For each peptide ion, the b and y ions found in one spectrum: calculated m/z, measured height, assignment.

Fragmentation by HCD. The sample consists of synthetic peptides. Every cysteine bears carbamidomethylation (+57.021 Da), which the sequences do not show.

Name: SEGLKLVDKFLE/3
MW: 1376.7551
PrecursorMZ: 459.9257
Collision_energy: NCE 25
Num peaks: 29
148.060 13 y1
217.082 38 b2
258.145 1 b5^2
261.145 5 y2
274.103 3 b3
314.687 1 b6^2
326.171 1 y5^2
364.221 1 b7^2
375.705 1 y6^2
387.187 2 b4
408.213 2 y3
421.735 1 b8^2
432.247 1 y7^2
496.295 11 y8^2
515.282 2 b5
536.308 3 y4
552.837 3 y9^2
559.316 2 b10^2
581.348 100 y10^2
615.858 3 b11^2
628.366 5 b6
645.869 12 y11^2
651.335 13 y5
727.435 1 b7
750.403 7 y6
842.462 1 b8
863.487 5 y7
970.557 1 b9
991.582 1 y8

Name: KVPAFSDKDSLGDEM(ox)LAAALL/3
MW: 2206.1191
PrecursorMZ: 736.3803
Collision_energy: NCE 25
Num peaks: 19
132.102 50 y1
228.171 28 b2
245.186 92 y2
316.223 6 y3
387.260 5 y4
396.261 7 b4
543.329 6 b5
594.817 3 b11^2
680.841 7 b13^2
745.362 7 b14^2
745.388 7 b7
818.880 31 b15^2
873.483 8 b8
875.422 27 b16^2
910.940 34 b17^2
946.459 59 b18^2
981.977 100 b19^2
1038.520 12 b20^2
1040.019 24 y20^2

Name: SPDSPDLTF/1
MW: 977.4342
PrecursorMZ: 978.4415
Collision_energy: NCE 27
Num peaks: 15
166.086 1 y1
185.092 8 b2
267.134 4 y2
300.119 30 b3
380.218 4 y3
387.151 36 b4
484.204 5 b5
495.245 1 y4
592.298 100 y5
599.231 42 b6
679.330 21 y6
712.315 64 b7
794.357 2 y7
813.362 48 b8
891.409 11 y8

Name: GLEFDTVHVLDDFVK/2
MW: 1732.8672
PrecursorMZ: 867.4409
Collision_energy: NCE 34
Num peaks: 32
147.113 71 y1
171.113 100 b2
246.181 38 y2
300.155 44 b3
393.250 28 y3
447.224 3 b4
486.761 18 y8^2
508.277 30 y4
536.295 2 y9^2
586.819 10 y10^2
623.304 25 y5
644.333 8 y11^2
663.298 9 b6
717.867 18 y12^2
736.388 63 y6
762.367 10 b7
782.388 13 y13^2
835.456 50 y7
838.930 3 y14^2
899.426 39 b8
972.515 96 y8
998.494 34 b9
1071.583 25 y9
1111.578 12 b10
1172.631 24 y10
1226.605 12 b11
1287.658 34 y11
1341.632 38 b12
1434.726 23 y12
1488.701 20 b13
1563.769 6 y13
1587.769 8 b14

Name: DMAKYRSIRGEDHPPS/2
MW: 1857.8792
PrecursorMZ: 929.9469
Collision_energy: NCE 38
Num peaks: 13
203.103 41 y2
247.075 6 b2
300.155 100 y3
437.214 21 y4
609.270 3 b5
654.330 28 b11^2
711.843 78 b12^2
771.395 4 y13^2
780.373 14 b13^2
872.433 16 y15^2
877.426 3 b15^2
1307.652 5 b11
1422.679 6 b12

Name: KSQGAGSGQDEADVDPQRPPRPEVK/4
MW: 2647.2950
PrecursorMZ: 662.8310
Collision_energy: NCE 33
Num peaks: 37
147.113 10 y1
216.134 4 b2
236.629 1 b5^2
246.181 7 y2
265.140 1 b6^2
308.656 1 b7^2
337.167 4 b8^2
344.193 7 b3
401.214 3 b4
401.903 4 y10^3
458.710 9 b10^2
472.251 12 b5
473.269 4 y12^3
489.796 1 y8^2
511.611 1 y13^3
523.231 3 b11^2
529.273 7 b6
535.290 3 y14^3
578.304 2 y15^3
602.352 100 y10^2
616.305 12 b7
616.646 2 y16^3
659.865 12 y11^2
673.326 10 b8
709.399 21 y12^2
766.913 37 y13^2
801.385 8 b9
801.714 3 b23^3
802.431 49 y14^2
822.483 4 y7
866.952 17 y15^2
916.412 14 b10
924.466 23 y16^2
988.495 1 y17^2
1017.006 1 y18^2
1045.454 2 b11
1231.519 1 b13

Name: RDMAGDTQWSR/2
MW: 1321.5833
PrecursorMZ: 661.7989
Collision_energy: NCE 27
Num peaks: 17
175.119 21 y1
262.151 3 y2
272.135 16 b2
403.176 3 b3
531.227 7 b9^2
531.234 7 b5
576.289 2 y4
646.261 100 b6
677.337 98 y5
747.309 4 b7
849.385 5 y7
875.368 18 b8
920.422 5 y8
1051.463 19 y9
1061.447 9 b9
1148.479 11 b10
1166.490 14 y10

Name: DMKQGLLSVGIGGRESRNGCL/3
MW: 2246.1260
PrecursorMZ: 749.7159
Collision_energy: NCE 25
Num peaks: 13
132.102 3 y1
375.170 7 b3
503.228 13 b4
638.315 7 y12^2
673.334 6 b6
687.849 4 y13^2
731.365 23 y14^2
787.907 24 y15^2
844.449 12 y16^2
872.960 78 y17^2
873.450 66 b8
936.989 100 y18^2
1001.037 16 y19^2